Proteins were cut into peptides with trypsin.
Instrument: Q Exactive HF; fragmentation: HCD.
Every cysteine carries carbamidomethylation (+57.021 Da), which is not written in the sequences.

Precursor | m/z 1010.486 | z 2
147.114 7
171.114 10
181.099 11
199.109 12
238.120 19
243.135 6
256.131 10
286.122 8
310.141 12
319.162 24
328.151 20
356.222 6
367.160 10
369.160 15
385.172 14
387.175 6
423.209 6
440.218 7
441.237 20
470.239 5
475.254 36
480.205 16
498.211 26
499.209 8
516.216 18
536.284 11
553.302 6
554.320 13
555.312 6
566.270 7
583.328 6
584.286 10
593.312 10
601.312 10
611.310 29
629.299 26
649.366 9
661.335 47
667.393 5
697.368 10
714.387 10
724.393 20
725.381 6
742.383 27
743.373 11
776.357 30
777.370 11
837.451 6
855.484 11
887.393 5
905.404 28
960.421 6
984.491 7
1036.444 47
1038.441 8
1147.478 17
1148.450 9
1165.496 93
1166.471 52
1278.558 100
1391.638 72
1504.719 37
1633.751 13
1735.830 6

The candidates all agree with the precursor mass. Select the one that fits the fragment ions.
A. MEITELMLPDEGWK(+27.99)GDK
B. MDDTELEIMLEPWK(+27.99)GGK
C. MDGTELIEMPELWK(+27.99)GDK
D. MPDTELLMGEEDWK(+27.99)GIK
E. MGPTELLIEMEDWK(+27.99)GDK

Answer: E

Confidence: 90%
Matched peaks: 147.114 [y1], 319.162 [y3], 475.254 [y4], 661.335 [y5], 776.357 [y6], 905.404 [y7], 1036.444 [y8], 1165.496 [y9], 1278.558 [y10], 1391.638 [y11], 1504.719 [y12], 286.122 [b3], 387.175 [b4], 516.216 [b5], 629.299 [b6], 742.383 [b7], 887.393 [y7-H2O], 1147.478 [y9-H2O], 1148.450 [y9-NH3], 369.160 [b4-H2O], 498.211 [b5-H2O], 837.451 [b8-H2O], 714.387 [a7], 171.114 [int. PT-CO], 181.099 [int. PT-H2O], 199.109 [int. PT], 238.120 [int. GPT-H2O], 243.135 [int. EL], 256.131 [int. GPT], 310.141 [int. PTE-H2O], 328.151 [int. PTE], 356.222 [int. ELL], 385.172 [int. GPTE], 441.237 [int. PTEL], 554.320 [int. PTELL]